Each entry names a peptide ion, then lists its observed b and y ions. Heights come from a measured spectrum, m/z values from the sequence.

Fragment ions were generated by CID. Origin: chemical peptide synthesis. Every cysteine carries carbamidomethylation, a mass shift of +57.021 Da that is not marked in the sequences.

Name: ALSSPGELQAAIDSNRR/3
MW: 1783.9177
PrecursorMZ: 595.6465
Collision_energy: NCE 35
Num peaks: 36
166.114 1 y2++
175.119 1 y1
185.128 29 b2
223.135 1 y3++
266.651 3 y4++
272.160 10 b3
324.165 1 y5++
331.220 2 y2
359.193 9 b4
380.707 1 y6++
416.225 2 y7++
445.263 1 y3
451.744 2 y8++
456.245 2 b5
513.267 3 b6
515.773 3 y9++
532.295 3 y4
572.315 26 y10++
636.836 5 y11++
642.309 2 b7
647.322 1 y5
665.347 29 y12++
713.873 259 y13++
755.393 3 b8
757.390 127 y14++
800.906 999 y15++
805.910 8 b16++
831.443 1 y7
857.448 3 y16++
883.452 1 b9
902.480 1 y8
954.489 1 b10
1025.526 1 b11
1030.539 1 y9
1253.637 1 b13
1426.740 1 y13

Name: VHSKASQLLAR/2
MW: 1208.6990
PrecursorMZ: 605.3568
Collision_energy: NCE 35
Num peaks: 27
175.119 11 y1
237.135 480 b2
246.156 27 y2
262.153 2 b5++
305.669 2 b6++
324.167 120 b3
344.211 1 y6++
359.240 30 y3
379.730 1 y7++
426.240 1 b8++
452.262 51 b4
472.324 35 y4
487.293 95 y9++
518.301 7 b10++
523.299 73 b5
555.823 392 y10++
600.383 20 y5
610.331 4 b6
687.415 224 y6
738.389 24 b7
758.452 422 y7
851.473 26 b8
886.547 354 y8
964.557 47 b9
973.579 999 y9
1035.595 36 b10
1110.638 3 y10

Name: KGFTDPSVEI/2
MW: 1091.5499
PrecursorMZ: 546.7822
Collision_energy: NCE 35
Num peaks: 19
186.124 2 b2
261.145 212 y2
275.137 2 b5++
333.192 7 b3
360.213 28 y3
367.179 5 b7++
416.714 67 b8++
434.240 47 b4
447.245 18 y4
481.235 534 b9++
549.267 1 b5
646.320 29 b6
659.325 29 y6
733.352 80 b7
760.372 7 y7
832.420 999 b8
907.441 19 y8
961.463 711 b9
964.462 5 y9

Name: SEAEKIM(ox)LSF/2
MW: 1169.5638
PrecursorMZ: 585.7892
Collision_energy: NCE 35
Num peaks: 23
166.086 35 y1
217.082 255 b2
253.118 325 y2
273.132 3 b5++
288.119 93 b3
366.202 190 y3
403.192 3 b7++
417.162 201 b4
442.233 7 y7++
459.734 82 b8++
477.752 106 y8++
503.250 999 b9++
513.238 192 y4
542.273 26 y9++
545.257 120 b5
626.322 106 y5
658.341 227 b6
754.417 242 y6
805.376 448 b7
883.459 209 y7
918.460 650 b8
954.496 763 y8
1005.492 398 b9

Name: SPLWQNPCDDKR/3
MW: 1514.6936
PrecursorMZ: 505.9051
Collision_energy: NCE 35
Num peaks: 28
152.111 40 y2++
175.119 61 y1
185.092 132 b2
209.624 15 y3++
267.138 14 y4++
298.176 158 b3
303.214 210 y2
347.153 25 y5++
395.679 211 y6++
418.241 59 y3
452.701 153 y7++
484.255 184 b4
516.730 231 y8++
533.268 65 y4
609.770 999 y9++
612.314 88 b5
666.312 877 y10++
671.298 21 b11++
693.298 60 y5
714.838 77 y11++
726.357 63 b6
790.351 123 y6
823.410 8 b7
904.394 45 y7
983.440 1 b8
1032.453 6 y8
1098.467 6 b9
1213.494 59 b10

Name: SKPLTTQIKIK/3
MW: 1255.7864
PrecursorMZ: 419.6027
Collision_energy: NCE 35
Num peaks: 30
147.113 12 y1
157.097 1 b3++
213.639 1 b4++
216.134 195 b2
251.192 5 y4++
260.197 16 y2
264.163 1 b5++
313.187 5 b3
314.687 5 b6++
315.221 14 y5++
365.745 28 y6++
378.716 12 b7++
388.292 28 y3
416.269 1 y7++
426.271 6 b4
472.811 14 y8++
499.306 12 b9++
501.376 56 y4
521.337 999 y9++
527.319 14 b5
555.848 36 b10++
585.384 3 y10++
628.366 8 b6
629.434 45 y5
730.482 12 y6
756.425 7 b7
831.530 29 y7
869.509 4 b8
944.614 1 y8
997.604 1 b9

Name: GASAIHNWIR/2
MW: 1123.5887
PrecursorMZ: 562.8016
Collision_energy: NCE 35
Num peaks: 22
175.119 64 y1
216.098 24 b3
269.143 162 b6++
287.135 106 b4
288.203 69 y2
326.164 8 b7++
363.196 161 y5++
400.219 89 b5
419.738 142 y6++
455.256 101 y7++
474.282 110 y3
498.772 561 y8++
534.291 64 y9++
537.278 240 b6
588.325 393 y4
651.321 68 b7
725.384 999 y5
837.400 67 b8
838.468 263 y6
909.505 48 y7
950.484 118 b9
996.537 36 y8

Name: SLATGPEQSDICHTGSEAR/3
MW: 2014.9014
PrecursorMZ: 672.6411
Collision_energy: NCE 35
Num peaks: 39
201.123 49 b2
246.156 38 y2
260.130 3 y5++
272.160 57 b3
373.208 77 b4
375.199 7 y3
379.183 11 y7++
430.230 49 b5
459.198 14 y8++
462.231 3 y4
515.740 51 y9++
519.252 18 y5
527.282 2 b6
573.254 25 y10++
616.770 78 y11++
620.300 24 y6
656.325 19 b7
680.799 14 y12++
698.812 4 b13++
745.320 13 y13++
749.336 11 b14++
757.359 14 y7
784.384 21 b8
793.847 723 y14++
822.358 996 y15++
871.416 12 b9
872.881 799 y16++
885.884 15 b17++
908.400 999 y17++
917.389 9 y8
921.402 7 b18++
964.942 2 y18++
986.443 13 b10
1030.474 17 y9
1099.527 2 b11
1145.500 3 y10
1232.532 2 y11
1259.557 2 b12
1360.591 1 y12

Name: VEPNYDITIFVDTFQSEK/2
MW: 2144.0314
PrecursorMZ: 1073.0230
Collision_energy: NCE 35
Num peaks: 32
326.171 1 b3
363.187 25 y3
440.214 3 b4
491.246 37 y4
603.277 111 b5
638.314 40 y5
714.374 19 y12++
718.304 26 b6
739.362 115 y6
771.888 5 y13++
831.388 137 b7
854.389 293 y7
910.441 14 y15++
932.436 76 b8
953.457 250 y8
1023.489 35 y17++
1045.520 392 b9
1100.526 999 y9
1192.589 105 b10
1213.610 184 y10
1291.657 128 b11
1314.658 361 y11
1406.684 32 b12
1427.742 97 y12
1507.731 20 b13
1542.769 112 y13
1654.800 18 b14
1705.832 23 y14
1782.859 24 b15
1869.891 5 b16
1916.928 28 y16
1998.933 16 b17

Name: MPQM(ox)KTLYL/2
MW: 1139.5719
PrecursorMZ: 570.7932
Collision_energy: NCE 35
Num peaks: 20
229.101 19 b2
295.165 226 y2
319.200 1 y5++
357.159 31 b3
367.172 3 b6++
408.249 16 y3
423.714 26 b7++
456.747 95 y7++
504.194 54 b4
505.246 999 b8++
505.273 999 y8++
509.297 15 y4
632.289 53 b5
637.392 48 y5
733.337 34 b6
784.427 54 y6
846.421 270 b7
912.486 56 y7
1009.485 93 b8
1009.539 93 y8

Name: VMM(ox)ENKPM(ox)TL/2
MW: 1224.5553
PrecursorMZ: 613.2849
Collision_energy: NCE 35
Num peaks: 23
231.116 110 b2
233.150 138 y2
360.191 9 y6++
375.170 1 b6++
378.152 187 b3
380.185 25 y3
423.696 53 b7++
477.238 649 y4
497.214 106 b8++
498.230 999 y8++
507.194 224 b4
547.738 453 b9++
563.751 607 y9++
605.333 206 y5
621.237 163 b5
719.376 331 y6
749.332 342 b6
846.385 34 b7
848.418 488 y7
993.420 306 b8
995.454 600 y8
1094.468 12 b9
1126.494 8 y9

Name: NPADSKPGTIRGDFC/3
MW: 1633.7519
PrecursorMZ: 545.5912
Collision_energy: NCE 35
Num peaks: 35
179.048 120 y1
212.103 78 b2
283.140 45 b3
307.151 1 b6++
326.117 98 y2
384.179 11 y6++
384.188 11 b8++
398.167 38 b4
434.703 7 y7++
434.712 7 b9++
441.144 6 y3
463.213 7 y8++
485.199 11 b5
491.254 9 b10++
498.165 33 y4
511.740 91 y9++
569.304 12 b11++
575.787 60 y10++
597.815 15 b12++
613.294 14 b6
619.303 206 y11++
654.266 42 y5
655.328 126 b13++
676.817 554 y12++
710.347 1 b7
712.335 999 y13++
728.863 254 b14++
760.862 81 y14++
767.350 23 y6
767.368 23 b8
868.398 10 y7
868.416 10 b9
925.420 9 y8
1022.472 63 y9
1237.599 1 y11

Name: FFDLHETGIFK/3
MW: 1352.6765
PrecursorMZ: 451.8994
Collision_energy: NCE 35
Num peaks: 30
147.113 9 y1
204.136 1 y3++
283.171 3 y5++
294.181 29 y2
295.144 93 b2
330.661 44 b5++
347.692 2 y6++
395.182 34 b6++
407.265 22 y3
410.171 107 b3
416.222 186 y7++
445.706 28 b7++
464.287 47 y4
472.764 395 y8++
474.217 24 b8++
523.255 6 b4
530.277 999 y9++
530.759 595 b9++
565.334 52 y5
603.811 662 y10++
604.293 539 b10++
660.314 10 b5
694.377 86 y6
789.357 4 b6
831.436 17 y7
890.404 1 b7
944.520 2 y8
947.426 4 b8
1059.547 1 y9
1060.510 15 b9

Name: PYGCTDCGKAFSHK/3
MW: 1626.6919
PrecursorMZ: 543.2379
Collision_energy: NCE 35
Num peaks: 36
186.106 7 y3++
259.640 5 y4++
261.123 107 b2
284.172 13 y2
295.158 2 y5++
318.145 29 b3
359.206 9 y6++
371.204 22 y3
387.716 13 y7++
478.175 37 b4
518.272 34 y4
520.202 18 b9++
525.245 122 y9++
555.721 19 b10++
575.769 44 y10++
579.223 13 b5
589.309 59 y5
629.255 27 b11++
655.784 38 y11++
672.771 15 b12++
684.295 999 y12++
694.250 179 b6
717.404 13 y6
741.300 308 b13++
765.827 460 y13++
774.426 13 y7
854.281 26 b7
911.302 19 b8
934.456 19 y8
1039.397 7 b9
1049.483 4 y9
1110.434 1 b10
1150.531 5 y10
1257.503 3 b11
1344.535 3 b12
1367.583 1 y12